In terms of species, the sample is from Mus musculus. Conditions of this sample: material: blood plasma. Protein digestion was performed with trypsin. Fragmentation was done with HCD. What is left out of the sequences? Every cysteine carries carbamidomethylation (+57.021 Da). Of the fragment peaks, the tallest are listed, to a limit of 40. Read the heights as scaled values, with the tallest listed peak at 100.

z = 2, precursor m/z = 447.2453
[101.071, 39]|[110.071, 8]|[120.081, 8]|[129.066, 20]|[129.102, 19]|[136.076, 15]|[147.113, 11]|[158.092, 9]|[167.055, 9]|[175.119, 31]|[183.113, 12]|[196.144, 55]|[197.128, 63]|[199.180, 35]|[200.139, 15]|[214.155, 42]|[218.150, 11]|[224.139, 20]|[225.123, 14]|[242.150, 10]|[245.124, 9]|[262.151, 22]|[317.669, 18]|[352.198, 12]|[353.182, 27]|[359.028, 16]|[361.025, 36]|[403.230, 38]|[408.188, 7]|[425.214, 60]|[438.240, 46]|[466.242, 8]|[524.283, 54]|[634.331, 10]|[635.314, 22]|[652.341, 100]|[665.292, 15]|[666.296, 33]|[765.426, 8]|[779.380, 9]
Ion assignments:
y1	175.12
y2	262.15
y3	425.21
y4	524.28
y5	652.34
y6	765.43
b2	242.15
y1-NH3	158.09
y2-NH3	245.12
y3-NH3	408.19
y5-H2O	634.33
y5-NH3	635.31
y5-H2O++	317.67
b2-H2O	224.14
b2-NH3	225.12
b3-H2O	352.20
b3-NH3	353.18
a1	101.07
a2	214.16
p-H2O++	438.24
imm Y	136.08
Top candidate: QIQVYSR
How sure: 99%
Alternative assignments: none in contention
Intensity explained: 58%; Bonds covered: 6 of 6; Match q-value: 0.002; Taxon: Mus musculus; Cleavage: one end was not made by the enzyme; Order not fixed by the main ion series: none